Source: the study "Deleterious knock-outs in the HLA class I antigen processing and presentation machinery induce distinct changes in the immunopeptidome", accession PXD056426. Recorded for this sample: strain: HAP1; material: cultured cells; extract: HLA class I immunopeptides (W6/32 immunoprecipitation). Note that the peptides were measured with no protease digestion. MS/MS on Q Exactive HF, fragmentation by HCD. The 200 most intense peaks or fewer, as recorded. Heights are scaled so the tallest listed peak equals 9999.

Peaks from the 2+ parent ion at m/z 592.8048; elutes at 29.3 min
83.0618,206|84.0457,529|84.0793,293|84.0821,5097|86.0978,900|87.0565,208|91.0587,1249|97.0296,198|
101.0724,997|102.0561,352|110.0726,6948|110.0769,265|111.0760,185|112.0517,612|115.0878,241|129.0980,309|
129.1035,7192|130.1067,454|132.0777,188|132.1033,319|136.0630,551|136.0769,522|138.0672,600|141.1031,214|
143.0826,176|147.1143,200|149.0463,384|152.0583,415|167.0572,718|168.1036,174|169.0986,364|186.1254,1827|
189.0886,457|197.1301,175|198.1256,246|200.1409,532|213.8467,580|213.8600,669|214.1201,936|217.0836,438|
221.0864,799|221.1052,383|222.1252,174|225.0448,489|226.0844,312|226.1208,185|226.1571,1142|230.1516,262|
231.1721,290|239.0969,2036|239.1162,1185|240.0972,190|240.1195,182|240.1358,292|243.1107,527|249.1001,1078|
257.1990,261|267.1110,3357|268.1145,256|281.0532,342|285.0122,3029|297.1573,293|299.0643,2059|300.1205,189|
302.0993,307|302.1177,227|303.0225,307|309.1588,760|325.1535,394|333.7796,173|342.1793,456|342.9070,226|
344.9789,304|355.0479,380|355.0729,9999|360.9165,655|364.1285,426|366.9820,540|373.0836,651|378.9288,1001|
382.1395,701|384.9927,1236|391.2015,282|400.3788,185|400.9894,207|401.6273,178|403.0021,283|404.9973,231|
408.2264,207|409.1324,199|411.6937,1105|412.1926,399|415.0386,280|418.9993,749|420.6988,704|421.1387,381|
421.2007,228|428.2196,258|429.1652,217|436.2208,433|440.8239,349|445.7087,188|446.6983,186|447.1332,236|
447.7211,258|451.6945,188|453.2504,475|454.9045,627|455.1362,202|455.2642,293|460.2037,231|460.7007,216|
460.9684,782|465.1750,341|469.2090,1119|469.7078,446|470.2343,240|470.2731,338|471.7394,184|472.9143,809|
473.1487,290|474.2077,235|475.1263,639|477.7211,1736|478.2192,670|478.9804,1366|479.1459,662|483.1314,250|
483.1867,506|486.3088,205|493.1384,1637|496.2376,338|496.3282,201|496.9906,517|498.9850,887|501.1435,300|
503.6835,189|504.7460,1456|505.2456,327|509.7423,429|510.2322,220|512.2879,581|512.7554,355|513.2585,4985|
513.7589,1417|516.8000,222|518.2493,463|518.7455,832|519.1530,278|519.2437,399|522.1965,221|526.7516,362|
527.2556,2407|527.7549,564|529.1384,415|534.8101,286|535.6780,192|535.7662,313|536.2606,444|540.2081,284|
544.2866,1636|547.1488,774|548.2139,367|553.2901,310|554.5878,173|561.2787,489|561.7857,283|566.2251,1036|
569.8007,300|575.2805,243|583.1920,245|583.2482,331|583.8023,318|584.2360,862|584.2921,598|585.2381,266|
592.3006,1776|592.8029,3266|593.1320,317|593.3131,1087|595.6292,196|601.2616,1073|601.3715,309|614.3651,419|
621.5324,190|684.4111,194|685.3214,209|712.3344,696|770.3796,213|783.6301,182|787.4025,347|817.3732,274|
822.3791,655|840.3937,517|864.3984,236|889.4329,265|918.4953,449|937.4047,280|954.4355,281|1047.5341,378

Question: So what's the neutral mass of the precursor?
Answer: Result 1183.595 Da; calc: (m/z − 1.00728) × 2.

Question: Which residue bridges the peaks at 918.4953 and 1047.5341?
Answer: That is a gap of 129.0388, so it matches glutamate (E) (residue mass 129.0426).

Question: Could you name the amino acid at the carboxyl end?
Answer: That is leucine or isoleucine (L/I).

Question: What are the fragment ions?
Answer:
  84.0457 imm. E-H2O
  84.0821 imm. K-NH3
  86.0978 imm. L/I
  87.0565 imm. N
  101.0724 imm. Q
  102.0561 imm. E
  110.0726 imm. H
  111.0760 imm. H iso1
  132.1033 y1
  231.1721 y2
  239.1162 a2
  240.1195 a2 iso1
  249.1001 b2-H2O
  267.1110 b2
  268.1145 b2 iso1
  342.1793 int(QNV)
  364.1285 b3-H2O
  382.1395 b3
  411.6937 b7-H2O(2+)
  412.1926 b7-H2O(2+) iso1
  420.6988 b7(2+)
  421.2007 b7(2+) iso1
  455.2642 y4-H2O
  465.1750 b4-H2O
  469.2090 b8-NH3(2+)
  469.7078 b8-NH3(2+) iso1
  470.2731 int(KQNV)
  477.7211 b8(2+)
  478.2192 b8(2+) iso1
  483.1867 b4
  518.2493 b9-H2O(2+)
  518.7455 b9-NH3(2+)
  519.2437 b9-NH3(2+) iso1
  527.2556 b9(2+)
  527.7549 b9(2+) iso1
  566.2251 b5-H2O
  583.8023 prec-H2O(2+)
  584.2360 b5
  584.2921 prec-NH3(2+)
  585.2381 b5 iso1
  592.8029 prec(2+)
  593.3131 prec(2+) iso1
  601.3715 y5
  684.4111 y6-H2O
  712.3344 b6
  822.3791 b7-H2O
  840.3937 b7
  918.4953 y8
  937.4047 b8-NH3
  954.4355 b8
  1047.5341 y9

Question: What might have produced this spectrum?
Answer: HEDTTKQNVL
Certainty: near certain
Other contenders: nothing close

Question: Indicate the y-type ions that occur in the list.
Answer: y1, y2, y5, y8 and y9.

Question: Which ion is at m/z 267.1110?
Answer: m/z 267.1110: b2, the first 2 residues (HE), charge 1+.